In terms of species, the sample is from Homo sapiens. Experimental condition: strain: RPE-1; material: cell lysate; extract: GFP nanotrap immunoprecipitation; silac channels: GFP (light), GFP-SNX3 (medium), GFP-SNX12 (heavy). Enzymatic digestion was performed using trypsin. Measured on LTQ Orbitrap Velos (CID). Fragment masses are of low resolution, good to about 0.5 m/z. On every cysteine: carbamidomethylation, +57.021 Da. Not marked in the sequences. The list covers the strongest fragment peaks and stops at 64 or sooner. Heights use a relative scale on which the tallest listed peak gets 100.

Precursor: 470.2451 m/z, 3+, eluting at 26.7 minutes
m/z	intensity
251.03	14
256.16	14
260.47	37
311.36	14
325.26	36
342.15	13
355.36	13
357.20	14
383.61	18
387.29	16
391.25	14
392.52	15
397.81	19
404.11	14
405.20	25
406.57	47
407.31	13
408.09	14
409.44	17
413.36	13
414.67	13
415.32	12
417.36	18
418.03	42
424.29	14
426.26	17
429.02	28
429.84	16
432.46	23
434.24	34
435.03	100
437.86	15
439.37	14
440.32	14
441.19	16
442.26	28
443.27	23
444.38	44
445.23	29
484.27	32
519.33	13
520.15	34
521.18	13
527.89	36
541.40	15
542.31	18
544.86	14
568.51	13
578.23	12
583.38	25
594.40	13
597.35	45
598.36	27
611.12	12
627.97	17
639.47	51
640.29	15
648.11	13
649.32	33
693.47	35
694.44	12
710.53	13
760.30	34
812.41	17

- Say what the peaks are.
  256.16 y2 | 325.26 b5++ | 355.36 y3 | 405.20 b3 | 406.57 b6++ | 484.27 y4 | 520.15 b4 | 521.18 b4 iso1 | 527.89 b8++ | 597.35 y5 | 627.97 b10++ | 649.32 b5 | 760.30 y6 | 812.41 b6

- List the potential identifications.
  TR[+10.0083]HDEYLEVTK[+8.0142] - 0.99

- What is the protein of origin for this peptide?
  Microtubule-associated protein 1A (MAP1A, P78559), residues 2212 to 2222.